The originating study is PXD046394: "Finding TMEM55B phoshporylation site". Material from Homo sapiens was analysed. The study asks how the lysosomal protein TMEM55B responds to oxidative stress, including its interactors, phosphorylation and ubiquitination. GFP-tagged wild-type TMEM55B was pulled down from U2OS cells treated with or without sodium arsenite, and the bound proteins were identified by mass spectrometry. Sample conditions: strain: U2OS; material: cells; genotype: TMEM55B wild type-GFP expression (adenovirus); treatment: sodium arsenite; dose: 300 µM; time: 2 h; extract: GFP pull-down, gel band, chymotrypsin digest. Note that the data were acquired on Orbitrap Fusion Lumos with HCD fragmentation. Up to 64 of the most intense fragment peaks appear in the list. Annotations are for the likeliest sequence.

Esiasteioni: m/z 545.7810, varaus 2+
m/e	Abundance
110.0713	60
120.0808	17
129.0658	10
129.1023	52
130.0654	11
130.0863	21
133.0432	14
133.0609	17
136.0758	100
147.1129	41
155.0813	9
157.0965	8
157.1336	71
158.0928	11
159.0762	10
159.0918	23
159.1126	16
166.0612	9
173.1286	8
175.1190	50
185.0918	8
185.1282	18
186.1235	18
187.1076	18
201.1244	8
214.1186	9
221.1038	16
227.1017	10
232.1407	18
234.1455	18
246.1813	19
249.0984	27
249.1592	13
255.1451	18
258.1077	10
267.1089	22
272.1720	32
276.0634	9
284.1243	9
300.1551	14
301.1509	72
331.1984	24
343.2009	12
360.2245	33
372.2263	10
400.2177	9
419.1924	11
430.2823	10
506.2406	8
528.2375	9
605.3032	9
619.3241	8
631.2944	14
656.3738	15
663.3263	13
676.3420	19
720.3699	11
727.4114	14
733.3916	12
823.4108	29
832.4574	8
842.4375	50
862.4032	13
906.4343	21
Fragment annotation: 175.1190 y1 +R, 272.1720 y2 +P, 506.2406 y4 +M(+15.99)S, 619.3241 y5 +L, 720.3699 y6 +T, 906.4343 y8 +DA, 185.1282 b2 +AI, 300.1551 b3 +D, 158.0928 y1-NH3, 255.1451 y2-NH3, 656.3738 y6-CH4SO, 727.4114 y7-CH4SO, 842.4375 y8-CH4SO, 157.1336 a2
Match: AIDATLM(+15.99)SPR [confident, 99%]
Error: -1.3 ppm
Intensity explained: 26%
Bond coverage: 7 of 9
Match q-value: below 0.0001